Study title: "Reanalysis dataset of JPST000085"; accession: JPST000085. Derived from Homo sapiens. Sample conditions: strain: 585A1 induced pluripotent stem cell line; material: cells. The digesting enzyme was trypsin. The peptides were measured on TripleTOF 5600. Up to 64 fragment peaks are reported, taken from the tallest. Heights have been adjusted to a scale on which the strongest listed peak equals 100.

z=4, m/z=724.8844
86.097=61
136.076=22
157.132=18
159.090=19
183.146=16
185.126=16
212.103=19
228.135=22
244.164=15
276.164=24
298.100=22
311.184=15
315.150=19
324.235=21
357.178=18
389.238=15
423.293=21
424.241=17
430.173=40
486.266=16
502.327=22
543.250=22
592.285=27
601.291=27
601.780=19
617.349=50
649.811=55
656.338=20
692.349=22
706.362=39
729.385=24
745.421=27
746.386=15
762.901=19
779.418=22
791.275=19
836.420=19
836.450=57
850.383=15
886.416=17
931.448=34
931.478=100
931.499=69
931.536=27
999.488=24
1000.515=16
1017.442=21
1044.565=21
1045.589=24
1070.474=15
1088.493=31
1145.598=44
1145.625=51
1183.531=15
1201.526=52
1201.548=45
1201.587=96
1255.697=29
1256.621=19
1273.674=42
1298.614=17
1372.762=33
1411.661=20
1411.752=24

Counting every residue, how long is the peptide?
Residue count: 25.

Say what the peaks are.
y3 +IEK (389.238), y4 +I (502.327), y5 +D (617.349), y6 +Q (745.421), y7 +W (931.478), y8 +L (1044.565), y9 +T (1145.625), y10 +Q (1273.674), y11 +V (1372.762), b2 +LA (185.126), b7 (779.418), b8 +G (836.450), b11 +YSD (1201.548), b11++ (601.291), b12 +P (1298.614), b12++ (649.811), b13++ +I (706.362), b14++ +L (762.901), b11-H2O++ (592.285), a2 (157.132), internal VQ (228.135), internal QDI (357.178), internal PILV (423.293), internal WQD (430.173), imm. L/I (86.097), imm. Y (136.076), imm. W (159.090)

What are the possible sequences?
LAIIHC[Carbamidomethyl]AGYSDPILVQTLWQDIIEK
Probability correct: 99%

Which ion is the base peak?
Ion: y7. m/z: 931.478. Corresponds to the last 7 residues (WQDIIEK), charge 1+.